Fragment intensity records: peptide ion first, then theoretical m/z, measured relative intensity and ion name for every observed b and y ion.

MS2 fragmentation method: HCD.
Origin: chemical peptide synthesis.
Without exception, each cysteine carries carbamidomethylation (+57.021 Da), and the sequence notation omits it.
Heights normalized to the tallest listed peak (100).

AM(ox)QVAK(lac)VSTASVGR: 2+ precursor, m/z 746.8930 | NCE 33
- mz[175.12] = 8 = y1+
- mz[219.08] = 24 = b2+
- mz[232.14] = 8 = y2+
- mz[331.21] = 4 = y3+
- mz[347.14] = 34 = b3+
- mz[418.24] = 9 = y4+
- mz[446.21] = 17 = b4+
- mz[489.28] = 7 = y5+
- mz[517.24] = 7 = b5+
- mz[590.33] = 9 = y6+
- mz[677.36] = 55 = y7+
- mz[711.37] = 2 = y13++
- mz[717.36] = 6 = b6+
- mz[776.43] = 52 = y8+
- mz[816.43] = 2 = b7+
- mz[976.54] = 40 = y9+
- mz[1047.58] = 100 = y10+
- mz[1146.65] = 30 = y11+
- mz[1274.71] = 28 = y12+

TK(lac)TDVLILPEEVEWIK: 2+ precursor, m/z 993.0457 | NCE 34
- mz[147.11] = 14 = y1+
- mz[260.20] = 8 = y2+
- mz[302.17] = 84 = b2+
- mz[403.22] = 19 = b3+
- mz[446.28] = 21 = y3+
- mz[518.25] = 37 = b4+
- mz[575.32] = 22 = y4+
- mz[617.31] = 14 = b5+
- mz[674.39] = 14 = y5+
- mz[730.40] = 16 = b6+
- mz[803.43] = 18 = y6+
- mz[843.48] = 8 = b7+
- mz[1029.53] = 100 = y8+
- mz[1142.61] = 61 = y9+
- mz[1255.69] = 36 = y10+
- mz[1368.78] = 33 = y11+
- mz[1467.85] = 6 = y12+
- mz[1582.87] = 7 = y13+
- mz[1683.92] = 12 = y14+

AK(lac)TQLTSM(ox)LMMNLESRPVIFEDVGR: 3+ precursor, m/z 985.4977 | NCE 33
- mz[175.12] = 100 = y1+
- mz[232.14] = 11 = y2+
- mz[272.16] = 71 = b2+
- mz[331.21] = 77 = y3+
- mz[373.21] = 41 = b3+
- mz[637.85] = 21 = y11++
- mz[815.93] = 18 = y14++
- mz[881.45] = 19 = y15++
- mz[946.97] = 27 = y16++
- mz[1003.51] = 37 = y17++
- mz[1031.55] = 13 = y9+
- mz[1120.55] = 32 = y19++
- mz[1171.07] = 55 = y20++
- mz[1227.61] = 36 = y21++
- mz[1291.64] = 60 = y22++
- mz[1342.17] = 29 = y23++

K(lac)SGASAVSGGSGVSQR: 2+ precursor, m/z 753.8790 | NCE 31
- mz[175.12] = 63 = y1+
- mz[288.16] = 37 = b2+
- mz[345.18] = 28 = b3+
- mz[390.21] = 27 = y3+
- mz[409.21] = 4 = b9++
- mz[416.21] = 10 = b4+
- mz[489.28] = 4 = y4+
- mz[503.25] = 4 = b5+
- mz[546.30] = 12 = y5+
- mz[559.28] = 1 = b13++
- mz[574.28] = 7 = b6+
- mz[581.79] = 5 = y13++
- mz[633.33] = 1 = y6+
- mz[673.35] = 11 = b7+
- mz[690.35] = 95 = y7+
- mz[747.37] = 33 = y8+
- mz[760.38] = 1 = b8+
- mz[834.41] = 100 = y9+
- mz[933.47] = 55 = y10+
- mz[1004.51] = 27 = y11+
- mz[1091.54] = 49 = y12+
- mz[1162.58] = 12 = y13+
- mz[1219.60] = 32 = y14+
- mz[1306.63] = 10 = y15+
- mz[1332.64] = 1 = b15+

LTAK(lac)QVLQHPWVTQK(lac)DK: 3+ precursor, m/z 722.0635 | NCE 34
- mz[147.11] = 34 = y1+
- mz[215.14] = 32 = b2+
- mz[262.14] = 13 = y2+
- mz[286.18] = 3 = b3+
- mz[462.26] = 18 = y3+
- mz[486.29] = 11 = b4+
- mz[537.28] = 18 = y8++
- mz[590.31] = 9 = y4+
- mz[605.81] = 14 = y9++
- mz[691.36] = 26 = y5+
- mz[713.42] = 3 = b6+
- mz[726.39] = 16 = y11++
- mz[775.92] = 26 = y12++
- mz[790.43] = 20 = y6+
- mz[839.95] = 18 = y13++
- mz[940.01] = 29 = y14++
- mz[975.53] = 29 = y15++
- mz[976.51] = 33 = y7+
- mz[1026.05] = 15 = y16++
- mz[1073.56] = 100 = y8+
- mz[1210.62] = 25 = y9+
- mz[1338.68] = 6 = y10+
- mz[1451.76] = 10 = y11+
- mz[1550.83] = 4 = y12+

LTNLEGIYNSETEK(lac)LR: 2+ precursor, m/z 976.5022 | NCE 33
- mz[175.12] = 33 = y1+
- mz[215.14] = 14 = b2+
- mz[288.20] = 8 = y2+
- mz[329.18] = 33 = b3+
- mz[442.27] = 9 = b4+
- mz[488.32] = 9 = y3+
- mz[617.36] = 6 = y4+
- mz[718.41] = 11 = y5+
- mz[847.45] = 6 = y6+
- mz[934.48] = 26 = y7+
- mz[1048.53] = 40 = y8+
- mz[1211.59] = 92 = y9+
- mz[1324.67] = 21 = y10+
- mz[1381.70] = 100 = y11+
- mz[1510.74] = 48 = y12+

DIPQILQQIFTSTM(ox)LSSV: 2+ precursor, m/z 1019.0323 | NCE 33
- mz[205.12] = 54 = y2+
- mz[229.12] = 35 = b2+
- mz[292.15] = 25 = y3+
- mz[454.23] = 65 = b4+
- mz[567.31] = 100 = b5+
- mz[936.51] = 54 = b8+
- mz[1049.60] = 51 = b9+

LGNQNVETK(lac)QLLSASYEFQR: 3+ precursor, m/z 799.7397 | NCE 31
- mz[171.11] = 5 = b2+
- mz[175.12] = 36 = y1+
- mz[285.16] = 9 = b3+
- mz[303.18] = 7 = y2+
- mz[450.25] = 14 = y3+
- mz[494.23] = 7 = y8++
- mz[527.26] = 14 = b5+
- mz[528.77] = 2 = b9++
- mz[579.29] = 20 = y4+
- mz[592.80] = 4 = b10++
- mz[626.33] = 25 = b6+
- mz[649.34] = 22 = b11++
- mz[671.34] = 1 = y11++
- mz[742.35] = 28 = y5+
- mz[749.40] = 2 = b13++
- mz[755.37] = 14 = b7+
- mz[829.38] = 54 = y6+
- mz[856.42] = 18 = b8+
- mz[900.42] = 44 = y7+
- mz[987.45] = 100 = y8+
- mz[1048.02] = 1 = b18++
- mz[1056.53] = 6 = b9+
- mz[1100.54] = 59 = y9+
- mz[1112.05] = 1 = b19++
- mz[1142.56] = 1 = y19++
- mz[1184.59] = 12 = b10+
- mz[1213.62] = 15 = y10+
- mz[1297.67] = 1 = b11+
- mz[1341.68] = 4 = y11+